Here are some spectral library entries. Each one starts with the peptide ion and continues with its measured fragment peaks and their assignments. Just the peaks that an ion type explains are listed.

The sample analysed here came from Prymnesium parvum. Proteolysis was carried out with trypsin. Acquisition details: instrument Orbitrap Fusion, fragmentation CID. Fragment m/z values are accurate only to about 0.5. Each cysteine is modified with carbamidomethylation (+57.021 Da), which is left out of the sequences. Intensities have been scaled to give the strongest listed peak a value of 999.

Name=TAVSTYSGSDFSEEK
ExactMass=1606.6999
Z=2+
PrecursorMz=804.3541
#m/z, relative abundance, annotation
985.4, 999, y9
1336.6, 654, y12
718.2, 613, y13^2
898.6, 592, y8
1249.6, 508, y11
795.2, 500, precursor-H2O^2
880.5, 423, y8-H2O
605.4, 381, b6-H2O
623.4, 364, b6
841.5, 346, y7
1148.7, 257, y10
754.4, 245, y6
272.1, 199, b3
Estimated confidence: firm, 99%